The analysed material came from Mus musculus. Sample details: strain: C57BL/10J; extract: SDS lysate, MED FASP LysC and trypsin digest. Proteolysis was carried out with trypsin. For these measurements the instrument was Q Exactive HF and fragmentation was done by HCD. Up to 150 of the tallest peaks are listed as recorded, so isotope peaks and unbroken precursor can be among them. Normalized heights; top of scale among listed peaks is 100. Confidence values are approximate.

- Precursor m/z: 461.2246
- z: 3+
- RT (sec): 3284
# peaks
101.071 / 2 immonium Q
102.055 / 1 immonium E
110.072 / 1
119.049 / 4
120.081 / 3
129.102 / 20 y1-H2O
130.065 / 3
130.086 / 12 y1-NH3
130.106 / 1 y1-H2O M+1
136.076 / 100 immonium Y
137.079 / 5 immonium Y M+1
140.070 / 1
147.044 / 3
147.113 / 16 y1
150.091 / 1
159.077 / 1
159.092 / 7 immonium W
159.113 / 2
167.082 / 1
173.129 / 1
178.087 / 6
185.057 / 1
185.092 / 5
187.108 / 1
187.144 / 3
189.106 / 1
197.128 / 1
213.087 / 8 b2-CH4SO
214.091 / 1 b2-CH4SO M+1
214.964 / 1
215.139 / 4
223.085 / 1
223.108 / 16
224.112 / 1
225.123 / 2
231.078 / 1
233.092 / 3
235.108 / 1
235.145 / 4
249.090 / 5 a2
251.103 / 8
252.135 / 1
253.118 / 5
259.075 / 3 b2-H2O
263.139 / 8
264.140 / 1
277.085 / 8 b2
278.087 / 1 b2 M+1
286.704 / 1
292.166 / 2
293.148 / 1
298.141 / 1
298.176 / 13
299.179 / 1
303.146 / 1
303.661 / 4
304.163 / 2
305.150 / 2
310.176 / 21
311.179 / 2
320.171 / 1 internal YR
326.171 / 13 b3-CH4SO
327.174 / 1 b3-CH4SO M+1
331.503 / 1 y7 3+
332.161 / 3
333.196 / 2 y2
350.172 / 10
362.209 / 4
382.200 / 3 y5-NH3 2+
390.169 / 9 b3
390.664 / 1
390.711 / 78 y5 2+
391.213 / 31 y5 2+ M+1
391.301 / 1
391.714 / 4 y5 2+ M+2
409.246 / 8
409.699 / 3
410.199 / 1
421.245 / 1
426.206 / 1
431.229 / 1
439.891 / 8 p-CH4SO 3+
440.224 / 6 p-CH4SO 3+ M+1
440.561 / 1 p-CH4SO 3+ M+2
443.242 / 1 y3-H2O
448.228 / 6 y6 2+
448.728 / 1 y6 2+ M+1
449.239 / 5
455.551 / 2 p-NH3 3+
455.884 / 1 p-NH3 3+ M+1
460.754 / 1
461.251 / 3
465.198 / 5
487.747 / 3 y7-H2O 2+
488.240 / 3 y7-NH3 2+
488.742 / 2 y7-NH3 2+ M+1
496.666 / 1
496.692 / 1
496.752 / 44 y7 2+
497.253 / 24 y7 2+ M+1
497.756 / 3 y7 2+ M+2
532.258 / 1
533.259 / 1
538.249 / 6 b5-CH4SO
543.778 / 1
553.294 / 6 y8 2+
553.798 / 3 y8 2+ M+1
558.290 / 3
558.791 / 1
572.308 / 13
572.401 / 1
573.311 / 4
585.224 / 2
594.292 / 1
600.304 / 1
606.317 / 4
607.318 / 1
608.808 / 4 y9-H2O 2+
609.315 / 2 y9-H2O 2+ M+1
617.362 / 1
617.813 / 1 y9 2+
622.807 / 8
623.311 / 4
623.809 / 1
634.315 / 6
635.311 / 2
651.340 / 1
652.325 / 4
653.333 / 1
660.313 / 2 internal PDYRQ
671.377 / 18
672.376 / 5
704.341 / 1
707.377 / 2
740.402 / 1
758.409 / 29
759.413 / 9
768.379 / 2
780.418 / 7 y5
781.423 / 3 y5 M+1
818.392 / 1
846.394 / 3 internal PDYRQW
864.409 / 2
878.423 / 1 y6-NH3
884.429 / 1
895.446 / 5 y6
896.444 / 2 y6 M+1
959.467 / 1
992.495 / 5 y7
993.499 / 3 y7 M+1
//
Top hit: M(ox)ELPDYRQWK (confidence 0.99)
Molecular formula: C62H92N16O18S
Bond coverage: 7 of 9
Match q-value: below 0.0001
Protein: NADH dehydrogenase [ubiquinone] 1 beta subcomplex subunit 3 (Ndufb3, Q9CQZ6)
Location: 20-29
Protein's organism: Mus musculus
Order not fixed by the main ion series: Y6-Q8